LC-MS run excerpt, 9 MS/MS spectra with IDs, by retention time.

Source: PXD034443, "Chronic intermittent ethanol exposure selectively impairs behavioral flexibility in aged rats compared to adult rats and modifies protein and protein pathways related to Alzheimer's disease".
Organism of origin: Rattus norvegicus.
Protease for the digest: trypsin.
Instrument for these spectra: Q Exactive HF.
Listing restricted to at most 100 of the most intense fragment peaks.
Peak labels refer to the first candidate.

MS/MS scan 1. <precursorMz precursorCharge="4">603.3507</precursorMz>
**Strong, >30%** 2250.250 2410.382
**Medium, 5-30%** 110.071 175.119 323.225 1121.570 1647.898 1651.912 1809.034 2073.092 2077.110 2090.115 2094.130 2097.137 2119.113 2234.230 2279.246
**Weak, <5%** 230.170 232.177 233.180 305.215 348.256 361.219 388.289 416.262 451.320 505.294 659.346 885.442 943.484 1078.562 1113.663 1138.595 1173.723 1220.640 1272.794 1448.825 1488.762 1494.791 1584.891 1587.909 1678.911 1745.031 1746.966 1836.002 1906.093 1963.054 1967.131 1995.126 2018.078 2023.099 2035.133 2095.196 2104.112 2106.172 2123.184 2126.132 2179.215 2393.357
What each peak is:
| m/z | ion |
|---|---|
| 110.071 | Imm-H |
| 175.119 | y1 |
| 305.215 | cleaved tag |
| 348.256 | a1 |
| 416.262 | y3 |
| 505.294 | b2 |
| 659.346 | y5 |
| 885.442 | y7 |
| 1121.570 | y9-17 |
| 1138.595 | y9 |
| 1173.723 | b5 |
| 1220.640 | y10-17 |
| 1272.794 | b6 |
| 1906.093 | y13 |
| 1967.131 | a12 |
| 1995.126 | b12 |
| 2035.133 | y14 |
| 2095.196 | a13 |
| 2106.172 | b13-17 |
| 2123.184 | b13 |
| 2410.382 | parent |
Potential peptides:
1. [TMTpro]-AEVHK[TMTpro]VPRPENEQLR [fairly confident, 90%]

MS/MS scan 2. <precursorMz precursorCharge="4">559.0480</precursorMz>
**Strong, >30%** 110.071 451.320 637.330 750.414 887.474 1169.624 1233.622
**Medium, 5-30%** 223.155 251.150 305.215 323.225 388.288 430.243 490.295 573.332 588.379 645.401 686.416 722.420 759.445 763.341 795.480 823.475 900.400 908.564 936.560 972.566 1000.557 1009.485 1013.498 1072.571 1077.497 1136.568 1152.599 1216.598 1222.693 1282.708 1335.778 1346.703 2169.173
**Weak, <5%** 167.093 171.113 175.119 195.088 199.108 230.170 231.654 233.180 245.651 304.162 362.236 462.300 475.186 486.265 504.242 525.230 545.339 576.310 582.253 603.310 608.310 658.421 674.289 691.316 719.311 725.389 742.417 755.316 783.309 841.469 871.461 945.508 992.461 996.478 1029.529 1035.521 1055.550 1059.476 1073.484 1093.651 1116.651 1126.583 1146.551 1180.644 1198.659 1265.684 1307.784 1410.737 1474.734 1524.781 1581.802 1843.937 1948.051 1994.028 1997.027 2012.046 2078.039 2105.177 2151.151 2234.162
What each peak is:
| m/z | ion |
|---|---|
| 110.071 | Imm-H |
| 167.093 | int(GH-28) |
| 171.113 | int(PT-28) |
| 195.088 | int(GH) |
| 199.108 | int(PT) |
| 223.155 | int(LH-28) |
| 251.150 | int(LH) |
| 305.215 | cleaved tag |
| 362.236 | b1 |
| 451.320 | y1 |
| 462.300 | a2 |
| 475.186 | int(PTM[Oxidation]E) |
| 490.295 | b2 |
| 573.332 | b3-64 |
| 588.379 | y2 |
| 608.310 | y8-18(2+) |
| 637.330 | b3 |
| 645.401 | y3 |
| 686.416 | b4-64 |
| 722.420 | a4 |
| 742.417 | y4-17 |
| 750.414 | b4 |
| 759.445 | y4 |
| 823.475 | b5-64 |
| 871.461 | y5-17 |
| 887.474 | b5 |
| 936.560 | b6-64 |
| 972.566 | a6 |
| 1000.557 | b6 |
| 1035.521 | y6 |
| 1072.571 | y7-64 |
| 1136.568 | y7 |
| 1169.624 | y8-64 |
| 1180.644 | b8-18 |
| 1198.659 | b8 |
| 1216.598 | y8-17 |
| 1233.622 | y8 |
| 1282.708 | y9-64 |
| 1346.703 | y9 |
| 1410.737 | b10-64 |
| 1474.734 | b10 |
| 1524.781 | b11-64 |
| 1581.802 | b12-64 |
Potential peptides:
1. [TMTpro]-GQM[Oxidation]LHIPTM[Oxidation]ENGHK[TMTpro] [confident, 99%]

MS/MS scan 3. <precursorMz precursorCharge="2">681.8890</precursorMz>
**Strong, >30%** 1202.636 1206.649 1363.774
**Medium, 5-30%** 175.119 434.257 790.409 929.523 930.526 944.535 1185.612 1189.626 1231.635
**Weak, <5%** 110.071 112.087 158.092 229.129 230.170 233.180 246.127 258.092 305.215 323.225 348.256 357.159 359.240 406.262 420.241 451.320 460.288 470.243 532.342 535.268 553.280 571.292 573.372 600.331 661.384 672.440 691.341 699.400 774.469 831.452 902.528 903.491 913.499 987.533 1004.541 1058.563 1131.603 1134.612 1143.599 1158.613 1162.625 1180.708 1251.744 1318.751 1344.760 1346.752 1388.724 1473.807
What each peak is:
| m/z | ion |
|---|---|
| 112.087 | Imm-R-17 |
| 158.092 | y1-17 |
| 175.119 | y1 |
| 229.129 | y2-17 |
| 305.215 | cleaved tag |
| 359.240 | y3 |
| 406.262 | a1 |
| 434.257 | b1 |
| 460.288 | y4 |
| 573.372 | y5 |
| 672.440 | y6 |
| 691.341 | b3 |
| 790.409 | b4 |
| 903.491 | b5 |
| 929.523 | y8 |
| 1004.541 | b6 |
Potential peptides:
1. [TMTpro]-EPC[Carbamidomethyl]VLTLAR [fairly confident, 90%]

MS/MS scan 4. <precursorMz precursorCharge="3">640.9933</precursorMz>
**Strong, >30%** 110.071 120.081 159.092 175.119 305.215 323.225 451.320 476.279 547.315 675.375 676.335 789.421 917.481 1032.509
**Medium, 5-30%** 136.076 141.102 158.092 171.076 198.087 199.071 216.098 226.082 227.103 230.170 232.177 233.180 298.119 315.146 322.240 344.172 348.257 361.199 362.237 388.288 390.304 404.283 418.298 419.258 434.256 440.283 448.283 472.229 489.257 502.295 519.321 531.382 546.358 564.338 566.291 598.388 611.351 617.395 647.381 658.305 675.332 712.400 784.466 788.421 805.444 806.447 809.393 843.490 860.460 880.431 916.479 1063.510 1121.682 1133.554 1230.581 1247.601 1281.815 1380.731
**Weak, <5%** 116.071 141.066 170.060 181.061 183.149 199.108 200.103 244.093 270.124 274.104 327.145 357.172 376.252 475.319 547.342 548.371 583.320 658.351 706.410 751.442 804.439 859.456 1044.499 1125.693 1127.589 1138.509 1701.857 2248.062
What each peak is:
| m/z | ion |
|---|---|
| 158.092 | y1-17 |
| 159.092 | Imm-W |
| 175.119 | y1 |
| 244.093 | int(DGA) |
| 274.104 | int(TDG) |
| 305.215 | cleaved tag |
| 344.172 | y2-17 |
| 361.199 | y2 |
| 362.237 | b1 |
| 448.283 | a2 |
| 472.229 | y3-17 |
| 476.279 | b2 |
| 489.257 | y3 |
| 519.321 | a3 |
| 547.315 | b3 |
| 647.381 | a4 |
| 658.305 | y4-17 |
| 658.351 | b4-17 |
| 675.332 | y4 |
| 675.375 | b4 |
| 788.421 | y5 |
| 789.421 | b5 |
| 859.456 | y6 |
| 916.479 | y7 |
| 1044.499 | b8-18 |
| 1133.554 | b9 |
Potential peptides:
1. [TMTpro]-GNAQNTDGAIWQWR [confident, 99%]

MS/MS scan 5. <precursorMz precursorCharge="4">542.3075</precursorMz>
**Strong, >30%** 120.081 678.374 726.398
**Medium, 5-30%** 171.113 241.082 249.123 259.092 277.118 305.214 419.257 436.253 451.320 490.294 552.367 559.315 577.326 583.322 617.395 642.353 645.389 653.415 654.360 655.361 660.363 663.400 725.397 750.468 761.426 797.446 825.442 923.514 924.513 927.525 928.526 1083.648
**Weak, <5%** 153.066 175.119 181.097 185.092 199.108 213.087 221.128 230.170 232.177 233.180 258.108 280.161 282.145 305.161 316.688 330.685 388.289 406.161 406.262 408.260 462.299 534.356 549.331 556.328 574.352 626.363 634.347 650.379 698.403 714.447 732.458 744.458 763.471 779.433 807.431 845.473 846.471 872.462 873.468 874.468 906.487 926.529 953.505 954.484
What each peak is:
| m/z | ion |
|---|---|
| 305.214 | cleaved tag |
| 406.262 | b1 |
| 451.320 | y1 |
| 574.352 | b3 |
| 617.395 | a4 |
| 645.389 | b4 |
| 725.397 | y3 |
| 744.458 | b5 |
| 872.462 | y13-17(2+) |
| 953.505 | y5 |
Potential peptides:
1. [TMTpro]-TPAAVQELVLDNC[Carbamidomethyl]K[TMTpro] [fairly confident, 90%]

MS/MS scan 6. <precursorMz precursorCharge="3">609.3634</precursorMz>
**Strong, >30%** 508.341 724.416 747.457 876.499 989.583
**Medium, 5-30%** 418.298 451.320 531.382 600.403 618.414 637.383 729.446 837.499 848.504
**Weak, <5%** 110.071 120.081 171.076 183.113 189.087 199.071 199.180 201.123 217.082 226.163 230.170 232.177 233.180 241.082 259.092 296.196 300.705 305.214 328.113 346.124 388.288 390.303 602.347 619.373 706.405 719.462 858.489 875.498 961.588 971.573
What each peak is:
| m/z | ion |
|---|---|
| 183.113 | int(LS-18) |
| 189.087 | int(SE-28) |
| 199.071 | int(SE-18) |
| 201.123 | int(LS) |
| 217.082 | int(SE) |
| 226.163 | y1(2+) |
| 241.082 | int(EE-18) |
| 259.092 | int(EE) |
| 305.214 | cleaved tag |
| 328.113 | int(SEE-18) |
| 346.124 | int(SEE) |
| 390.303 | a1 |
| 418.298 | b1 |
| 451.320 | y1 |
| 508.341 | y2 |
| 531.382 | b2 |
| 600.403 | b3-18 |
| 618.414 | b3 |
| 619.373 | y3-18 |
| 637.383 | y3 |
| 706.405 | y4-18 |
| 719.462 | a4 |
| 724.416 | y4 |
| 729.446 | b4-18 |
| 747.457 | b4 |
| 837.499 | y5 |
| 848.504 | a5 |
| 858.489 | b5-18 |
| 876.499 | b5 |
| 961.588 | a6 |
| 971.573 | b6-18 |
| 989.583 | b6 |
Potential peptides:
1. [TMTpro]-ILSEELISEGK[TMTpro] [confident, 99%]

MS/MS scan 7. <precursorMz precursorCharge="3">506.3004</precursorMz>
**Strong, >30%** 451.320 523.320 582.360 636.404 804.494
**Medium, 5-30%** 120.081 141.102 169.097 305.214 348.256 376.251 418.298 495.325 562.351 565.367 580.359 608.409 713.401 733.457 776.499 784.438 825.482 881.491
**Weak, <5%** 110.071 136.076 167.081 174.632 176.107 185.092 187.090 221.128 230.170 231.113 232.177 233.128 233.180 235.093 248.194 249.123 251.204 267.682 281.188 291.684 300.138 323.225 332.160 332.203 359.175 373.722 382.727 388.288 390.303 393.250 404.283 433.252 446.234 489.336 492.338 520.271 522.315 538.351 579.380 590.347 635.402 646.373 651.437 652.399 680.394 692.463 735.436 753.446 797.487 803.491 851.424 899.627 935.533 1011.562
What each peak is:
| m/z | ion |
|---|---|
| 120.081 | Imm-F |
| 141.102 | int(PA-28) |
| 169.097 | int(PA) |
| 291.684 | y2(2+) |
| 300.138 | int(PAM) |
| 305.214 | cleaved tag |
| 348.256 | a1 |
| 376.251 | b1 |
| 451.320 | y1 |
| 495.325 | a2 |
| 523.320 | b2 |
| 582.360 | y2 |
| 608.409 | a3 |
| 636.404 | b3 |
| 713.401 | y3 |
| 733.457 | b4 |
| 776.499 | a5 |
| 784.438 | y4 |
| 804.494 | b5 |
| 881.491 | y5 |
| 935.533 | b6 |
Potential peptides:
1. [TMTpro]-AFLPAMMK[TMTpro] [confident, 99%]

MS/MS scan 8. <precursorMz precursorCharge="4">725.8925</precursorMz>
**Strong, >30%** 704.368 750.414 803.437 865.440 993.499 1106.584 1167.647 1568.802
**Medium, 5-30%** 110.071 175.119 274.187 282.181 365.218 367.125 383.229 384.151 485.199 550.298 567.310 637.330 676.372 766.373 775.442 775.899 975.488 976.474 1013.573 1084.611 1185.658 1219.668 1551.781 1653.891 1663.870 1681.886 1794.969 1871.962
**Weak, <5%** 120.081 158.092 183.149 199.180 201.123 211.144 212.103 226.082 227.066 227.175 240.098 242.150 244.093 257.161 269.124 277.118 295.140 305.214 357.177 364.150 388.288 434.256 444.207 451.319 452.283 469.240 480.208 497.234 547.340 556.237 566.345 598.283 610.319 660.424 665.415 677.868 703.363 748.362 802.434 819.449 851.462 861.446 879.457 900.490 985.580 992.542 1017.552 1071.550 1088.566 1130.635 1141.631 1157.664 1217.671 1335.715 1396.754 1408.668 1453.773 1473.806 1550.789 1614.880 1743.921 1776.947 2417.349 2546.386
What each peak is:
| m/z | ion |
|---|---|
| 110.071 | Imm-H |
| 120.081 | Imm-F |
| 158.092 | y1-17 |
| 175.119 | y1 |
| 183.149 | int(PL-28) |
| 199.180 | int(IL-28) |
| 201.123 | int(LS) |
| 211.144 | int(PL) |
| 212.103 | int(PN) |
| 227.175 | int(IL) |
| 242.150 | int(IQ) |
| 244.093 | int(QD) |
| 257.161 | y2-17 |
| 269.124 | int(PNG) |
| 274.187 | y2 |
| 277.118 | int(FE) |
| 282.181 | int(PLA) |
| 305.214 | cleaved tag |
| 357.177 | int(IQD) |
| 364.150 | int(SFE) |
| 383.229 | int(PLAT) |
| 384.151 | int(PNGD) |
| 444.207 | int(QDLS) |
| 452.283 | b1 |
| 497.234 | int(PNGDI) |
| 550.298 | y4 |
| 567.310 | b2 |
| 610.319 | int(PNGDIL) |
| 637.330 | y5 |
| 676.372 | a3 |
| 704.368 | b3 |
| 750.414 | y6 |
| 775.442 | a4 |
| 775.899 | b12-18(2+) |
| 803.437 | b4 |
| 865.440 | y7 |
| 900.490 | b5 |
| 975.488 | y8-18 |
| 976.474 | y8-17 |
| 985.580 | a6 |
| 993.499 | y8 |
| 1013.573 | b6 |
| 1084.611 | b7 |
| 1088.566 | y9-18 |
| 1106.584 | y9 |
| 1157.664 | a8 |
| 1185.658 | b8 |
| 1219.668 | y10 |
| 1396.754 | b10 |
| 1453.773 | b11 |
| 1550.789 | b12-18 |
| 1551.781 | b12-17 |
| 1568.802 | b12 |
| 1653.891 | a13 |
| 1663.870 | b13-18 |
| 1681.886 | b13 |
| 1776.947 | b14-18 |
| 1794.969 | b14 |
Potential peptides:
1. [TMTpro]-FDHVPLATPNGDILIQDLSFEVR [confident, 99%]

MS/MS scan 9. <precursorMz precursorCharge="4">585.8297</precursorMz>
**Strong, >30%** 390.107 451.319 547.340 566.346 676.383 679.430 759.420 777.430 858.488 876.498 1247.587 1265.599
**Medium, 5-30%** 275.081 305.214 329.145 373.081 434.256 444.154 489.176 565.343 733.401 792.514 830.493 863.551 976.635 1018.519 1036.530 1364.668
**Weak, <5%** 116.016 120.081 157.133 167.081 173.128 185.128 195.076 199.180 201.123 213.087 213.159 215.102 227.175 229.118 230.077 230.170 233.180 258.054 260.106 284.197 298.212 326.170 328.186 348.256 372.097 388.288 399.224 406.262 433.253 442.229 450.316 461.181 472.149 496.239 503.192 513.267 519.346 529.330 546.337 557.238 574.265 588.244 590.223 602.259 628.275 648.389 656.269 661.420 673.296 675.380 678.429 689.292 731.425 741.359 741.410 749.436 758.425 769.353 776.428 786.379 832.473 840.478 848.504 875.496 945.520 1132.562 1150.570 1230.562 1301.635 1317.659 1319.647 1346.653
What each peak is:
| m/z | ion |
|---|---|
| 157.133 | int(LA-28) |
| 173.128 | int(TV-28) |
| 185.128 | int(LA) |
| 199.180 | int(LL-28) |
| 201.123 | int(TV) |
| 213.159 | int(VL) |
| 215.102 | int(DV) |
| 227.175 | int(LL) |
| 229.118 | int(LD) |
| 230.077 | int(ND) |
| 260.106 | int(VC[Carbamidomethyl]) |
| 275.081 | int(C[Carbamidomethyl]N) |
| 284.197 | int(VLA) |
| 298.212 | int(LAL) |
| 305.214 | cleaved tag |
| 328.186 | int(DVL) |
| 329.145 | int(NDV) |
| 390.107 | int(C[Carbamidomethyl]ND) |
| 399.224 | int(DVLA) |
| 406.262 | a1 |
| 434.256 | b1 |
| 442.229 | int(NDVL) |
| 451.319 | y1 |
| 489.176 | int(VC[Carbamidomethyl]ND) |
| 519.346 | a2 |
| 529.330 | b2-18 |
| 547.340 | b2 |
| 566.346 | y2 |
| 648.389 | a3 |
| 661.420 | y3-18 |
| 676.383 | b3 |
| 679.430 | y3 |
| 749.436 | a4 |
| 759.420 | b4-18 |
| 777.430 | b4 |
| 792.514 | y4 |
| 848.504 | a5 |
| 858.488 | b5-18 |
| 863.551 | y5 |
| 876.498 | b5 |
| 945.520 | y14-17(2+) |
| 976.635 | y6 |
| 1018.519 | b6-18 |
| 1036.530 | b6 |
| 1132.562 | b7-18 |
| 1150.570 | b7 |
| 1247.587 | b8-18 |
| 1265.599 | b8 |
| 1346.653 | b9-18 |
| 1364.668 | b9 |
Potential peptides:
1. [TMTpro]-ELETVC[Carbamidomethyl]NDVLALLDK[TMTpro] [confident, 99%]